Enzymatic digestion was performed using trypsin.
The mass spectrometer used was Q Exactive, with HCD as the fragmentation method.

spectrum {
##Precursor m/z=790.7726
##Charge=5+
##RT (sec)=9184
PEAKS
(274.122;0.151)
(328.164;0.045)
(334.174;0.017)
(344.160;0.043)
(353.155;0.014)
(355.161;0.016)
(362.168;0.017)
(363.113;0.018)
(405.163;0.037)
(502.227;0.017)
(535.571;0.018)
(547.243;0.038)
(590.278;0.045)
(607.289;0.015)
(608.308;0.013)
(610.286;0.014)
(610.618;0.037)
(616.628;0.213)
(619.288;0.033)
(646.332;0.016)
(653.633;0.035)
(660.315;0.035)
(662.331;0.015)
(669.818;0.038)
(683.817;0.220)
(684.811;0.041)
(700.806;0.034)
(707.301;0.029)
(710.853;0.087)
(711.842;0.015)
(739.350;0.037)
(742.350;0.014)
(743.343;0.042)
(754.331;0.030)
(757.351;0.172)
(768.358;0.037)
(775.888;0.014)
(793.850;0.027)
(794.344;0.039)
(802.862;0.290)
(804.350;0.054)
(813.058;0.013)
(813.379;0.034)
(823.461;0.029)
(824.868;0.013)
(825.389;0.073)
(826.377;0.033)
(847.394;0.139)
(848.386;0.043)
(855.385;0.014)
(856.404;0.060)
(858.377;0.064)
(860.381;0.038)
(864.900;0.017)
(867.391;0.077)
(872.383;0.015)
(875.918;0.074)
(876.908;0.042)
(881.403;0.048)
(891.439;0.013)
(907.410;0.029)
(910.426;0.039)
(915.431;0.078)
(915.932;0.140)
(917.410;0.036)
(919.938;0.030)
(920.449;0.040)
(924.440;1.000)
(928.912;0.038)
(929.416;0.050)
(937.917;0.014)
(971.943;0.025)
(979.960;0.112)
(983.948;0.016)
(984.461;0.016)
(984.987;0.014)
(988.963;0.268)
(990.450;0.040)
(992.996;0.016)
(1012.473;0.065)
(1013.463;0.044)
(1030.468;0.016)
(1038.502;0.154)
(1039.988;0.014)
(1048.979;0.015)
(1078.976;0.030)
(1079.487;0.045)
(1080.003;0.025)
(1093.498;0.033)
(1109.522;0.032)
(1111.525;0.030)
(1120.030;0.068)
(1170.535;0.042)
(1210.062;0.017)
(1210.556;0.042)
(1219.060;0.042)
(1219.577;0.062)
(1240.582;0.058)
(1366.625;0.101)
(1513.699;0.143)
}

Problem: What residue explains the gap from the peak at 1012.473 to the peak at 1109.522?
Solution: The residue mass of proline (P) is 97.053, which matches the gap of 97.049.

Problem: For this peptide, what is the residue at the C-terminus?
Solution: K = lysine.

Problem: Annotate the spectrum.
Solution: y10++ at 646.332; y11++ at 710.853; y12++ at 768.358; y13++ at 825.389; y14++ at 875.918; y15++ at 924.440; y15+++ at 616.628; y16++ at 988.963; y17++ at 1038.502; y18++ at 1120.030; y19++ at 1170.535; y20++ at 1219.060; y20+++ at 813.058; b2+ at 274.122; b3+ at 405.163; b5+ at 547.243; b6+ at 660.315; b9+ at 1012.473; b10+ at 1109.522; b11++ at 619.288; b12+ at 1366.625; b12++ at 683.817; b13+ at 1513.699; b13++ at 757.351; b15++ at 856.404; y14-NH3++ at 867.391; y15-H2O++ at 915.431; y15-NH3++ at 915.932; y16-H2O++ at 979.960; y18-NH3++ at 1111.525; y20-H2O++ at 1210.062; y20-NH3++ at 1210.556; b11-H2O+ at 1219.577; b11-H2O++ at 610.286; b15-H2O++ at 847.394; b16-NH3++ at 929.416; internal-SHQ at 353.155; internal-PQE at 355.161; internal-C[+57.0215]MA at 363.113; internal-PQEF at 502.227

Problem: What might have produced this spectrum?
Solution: LC[+57.0215]MAALSHQPQEFPTYVEPTNDEIC[+57.0215]EAFRRDPK
How sure: very high
Not ruled out: nothing close

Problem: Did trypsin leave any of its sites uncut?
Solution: 2: after R29 and R30.